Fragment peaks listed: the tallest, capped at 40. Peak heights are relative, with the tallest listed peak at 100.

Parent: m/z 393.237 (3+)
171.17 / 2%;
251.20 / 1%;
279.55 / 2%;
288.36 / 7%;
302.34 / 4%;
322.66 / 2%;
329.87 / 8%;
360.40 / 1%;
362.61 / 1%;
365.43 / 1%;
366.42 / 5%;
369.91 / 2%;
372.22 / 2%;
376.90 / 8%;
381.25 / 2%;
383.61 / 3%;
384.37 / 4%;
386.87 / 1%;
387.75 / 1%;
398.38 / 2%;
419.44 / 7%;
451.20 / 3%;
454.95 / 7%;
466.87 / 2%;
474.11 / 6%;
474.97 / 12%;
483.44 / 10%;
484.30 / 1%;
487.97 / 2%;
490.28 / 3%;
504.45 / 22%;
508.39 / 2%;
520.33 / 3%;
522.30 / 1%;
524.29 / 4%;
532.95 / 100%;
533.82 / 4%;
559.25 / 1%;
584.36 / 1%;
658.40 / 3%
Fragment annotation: 658.40 y6+; 329.87 y6++; 454.95 y8++ +LH; 504.45 y9++ +V; 532.95 y10++ +G; 171.17 b2+ +IG; 520.33 b5+ +VLH
Putative IDs:
1. IGVLHPDVVTK	confident
PTMs: none
Chemical formula: C54H92N14O15
Share of listed intensity explained: 57%
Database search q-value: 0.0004
Residues whose order the peaks leave open: L4-H5, P6-K11

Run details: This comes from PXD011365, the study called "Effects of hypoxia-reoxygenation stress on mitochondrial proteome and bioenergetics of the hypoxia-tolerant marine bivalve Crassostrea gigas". Taxonomy: Magallana gigas. Experimental condition: material: gill mitochondria; extract: phosphoprotein-enriched mitochondrial proteins. Protein digestion was performed with trypsin. Fragment tolerance: 0.5 m/z.